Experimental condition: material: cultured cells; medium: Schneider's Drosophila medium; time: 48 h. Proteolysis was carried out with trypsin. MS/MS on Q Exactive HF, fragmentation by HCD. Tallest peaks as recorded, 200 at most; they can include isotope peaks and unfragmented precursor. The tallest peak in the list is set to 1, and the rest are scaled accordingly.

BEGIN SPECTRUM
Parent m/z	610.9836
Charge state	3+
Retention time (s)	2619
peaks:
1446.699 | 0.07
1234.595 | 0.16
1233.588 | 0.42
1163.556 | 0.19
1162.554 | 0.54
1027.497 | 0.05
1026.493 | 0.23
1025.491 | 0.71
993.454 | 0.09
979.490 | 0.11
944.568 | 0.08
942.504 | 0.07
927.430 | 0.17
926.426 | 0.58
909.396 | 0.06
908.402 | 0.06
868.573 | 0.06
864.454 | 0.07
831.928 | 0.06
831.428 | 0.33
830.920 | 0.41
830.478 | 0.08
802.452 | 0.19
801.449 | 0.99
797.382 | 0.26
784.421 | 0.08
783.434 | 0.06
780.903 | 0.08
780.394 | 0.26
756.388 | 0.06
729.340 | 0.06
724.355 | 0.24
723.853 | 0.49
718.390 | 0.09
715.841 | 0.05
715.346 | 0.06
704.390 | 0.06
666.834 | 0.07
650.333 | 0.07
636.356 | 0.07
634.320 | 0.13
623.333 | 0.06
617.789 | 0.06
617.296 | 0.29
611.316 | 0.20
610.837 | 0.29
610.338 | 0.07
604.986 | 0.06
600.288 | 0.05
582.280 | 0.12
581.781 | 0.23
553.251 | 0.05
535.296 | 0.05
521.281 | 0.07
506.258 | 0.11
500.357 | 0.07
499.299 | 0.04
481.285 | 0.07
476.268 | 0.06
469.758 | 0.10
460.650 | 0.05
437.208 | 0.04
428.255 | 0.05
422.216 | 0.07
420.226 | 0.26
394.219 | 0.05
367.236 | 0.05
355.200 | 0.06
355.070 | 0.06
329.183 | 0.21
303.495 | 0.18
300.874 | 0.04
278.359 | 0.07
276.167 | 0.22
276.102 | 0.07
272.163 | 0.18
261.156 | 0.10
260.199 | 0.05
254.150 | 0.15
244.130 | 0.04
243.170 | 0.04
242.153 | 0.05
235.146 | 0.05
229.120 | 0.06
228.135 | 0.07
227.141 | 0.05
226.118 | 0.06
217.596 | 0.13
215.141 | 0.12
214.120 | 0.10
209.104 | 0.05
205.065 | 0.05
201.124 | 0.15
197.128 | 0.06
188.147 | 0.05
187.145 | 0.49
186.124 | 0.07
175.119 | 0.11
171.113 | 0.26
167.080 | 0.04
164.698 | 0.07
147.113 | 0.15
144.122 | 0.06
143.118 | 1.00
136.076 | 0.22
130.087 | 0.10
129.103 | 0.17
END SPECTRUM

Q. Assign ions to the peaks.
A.
  136.076 imm. Y
  143.118 a2
  144.122 a2 M+1
  171.113 b2
  175.119 y1
  186.124 NV-CO internal
  187.145 IT-CO internal
  188.147 IT-CO internal M+1
  197.128 IT-H2O internal
  201.124 VE-CO internal
  209.104 AH internal
  214.120 NV internal
  215.141 IT internal
  228.135 IN internal
  229.120 VE internal
  254.150 b3-H2O
  272.163 b3
  276.167 y2
  329.183 TIN internal
  367.236 b4-H2O
  422.216 NVAH internal
  506.258 y4
  581.781 y9 2+
  582.280 y9 2+ M+1
  604.986 precursor-H2O 3+
  617.296 y10 2+
  634.320 y5
  666.834 y11 2+
  715.346 y12-NH3 2+
  715.841 y12-NH3 2+ M+1
  723.853 y12 2+
  724.355 y12 2+ M+1
  780.394 y13 2+
  780.903 y13 2+ M+1
  797.382 y6
  830.920 y14 2+
  831.428 y14 2+ M+1
  831.928 y14 2+ M+2
  909.396 y7-NH3
  926.426 y7
  927.430 y7 M+1
  1025.491 y8
  1026.493 y8 M+1
  1027.497 y8 M+2
  1162.554 y9
  1163.556 y9 M+1
  1233.588 y10
  1234.595 y10 M+1
  1446.699 y12

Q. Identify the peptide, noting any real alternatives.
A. GITINVAHVEYQTETR
Certainty: almost certain
Also possible: -